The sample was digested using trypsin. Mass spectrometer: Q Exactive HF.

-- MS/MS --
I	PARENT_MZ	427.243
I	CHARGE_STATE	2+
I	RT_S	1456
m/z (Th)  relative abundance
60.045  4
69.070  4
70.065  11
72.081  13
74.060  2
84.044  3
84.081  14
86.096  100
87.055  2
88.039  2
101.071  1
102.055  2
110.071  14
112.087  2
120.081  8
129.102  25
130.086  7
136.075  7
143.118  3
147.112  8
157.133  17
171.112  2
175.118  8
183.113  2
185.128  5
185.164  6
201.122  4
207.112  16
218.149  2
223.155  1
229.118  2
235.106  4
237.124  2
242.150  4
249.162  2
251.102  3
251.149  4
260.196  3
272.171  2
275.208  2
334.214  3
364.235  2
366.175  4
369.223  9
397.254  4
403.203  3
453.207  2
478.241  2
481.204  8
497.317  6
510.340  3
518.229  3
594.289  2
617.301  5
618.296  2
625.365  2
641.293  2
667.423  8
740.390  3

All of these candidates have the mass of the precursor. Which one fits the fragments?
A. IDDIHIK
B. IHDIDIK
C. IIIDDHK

Selected: A, IDDIHIK. How many b and y ions match? 8 for A, 6 for B and 2 for C.

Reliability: 0.99
Explained peaks:
86.096 → imm L/I
129.102 → y1-H2O
110.071 → imm H
84.081 → imm K-NH3
481.204 → int DDIH
147.112 → y1
130.086 → y1-NH3
366.175 → int DIH
201.122 → a2
397.254 → y3
740.390 → y6
510.340 → y4
260.196 → y2
625.365 → y5
229.118 → b2
594.289 → b5
364.235 → int IHI
88.039 → imm D